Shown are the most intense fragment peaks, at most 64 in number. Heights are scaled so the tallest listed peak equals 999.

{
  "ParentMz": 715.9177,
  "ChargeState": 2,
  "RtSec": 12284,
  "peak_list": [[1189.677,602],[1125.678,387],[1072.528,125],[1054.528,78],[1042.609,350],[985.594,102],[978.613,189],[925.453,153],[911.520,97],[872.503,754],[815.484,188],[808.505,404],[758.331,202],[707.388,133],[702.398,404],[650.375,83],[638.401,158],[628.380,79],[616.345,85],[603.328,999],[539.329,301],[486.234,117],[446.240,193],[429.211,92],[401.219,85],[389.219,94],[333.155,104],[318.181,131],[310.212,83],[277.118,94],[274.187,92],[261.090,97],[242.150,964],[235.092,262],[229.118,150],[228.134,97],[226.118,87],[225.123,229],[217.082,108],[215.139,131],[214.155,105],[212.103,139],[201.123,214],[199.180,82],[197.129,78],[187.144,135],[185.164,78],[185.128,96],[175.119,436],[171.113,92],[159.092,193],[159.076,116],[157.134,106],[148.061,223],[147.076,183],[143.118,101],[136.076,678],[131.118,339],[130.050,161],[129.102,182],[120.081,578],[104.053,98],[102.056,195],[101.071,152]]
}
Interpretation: (cam)-IAFGLGLVPAM(ox)LR (prob. 80%); (cam)-IAFGLGLVP(ox)AMLR (prob. 5%); another sequence or form (prob. 15%)
The site of the modification is ambiguous.
Precursor neutral mass: 1429.821 Da
Ion assignments (top candidate): 104.05 -> immonium M | 120.08 -> immonium F | 143.12 -> a1 | 171.11 -> b1 | 175.12 -> y1 | 197.13 -> internal VP | 214.16 -> a2 | 228.13 -> internal GLG | 242.15 -> b2 | 310.21 -> internal LVP | 318.18 -> internal FGL | 389.22 -> b3 | 446.24 -> b4 | 539.33 -> y5-CH4SO | 603.33 -> y5 | 616.35 -> b6 | 638.40 -> y6-CH4SO | 702.40 -> y6 | 808.51 -> y8-CH4SO | 815.48 -> y7 | 872.50 -> y8 | 978.61 -> y10-CH4SO | 985.59 -> y9 | 1042.61 -> y10 | 1125.68 -> y11-CH4SO | 1189.68 -> y11

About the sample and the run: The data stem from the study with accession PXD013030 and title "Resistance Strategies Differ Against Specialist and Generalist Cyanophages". Sample details: organism: Synechococcus; treatment: cyanophage infection. Proteins were cut into peptides with trypsin. Acquired on Q Exactive with HCD.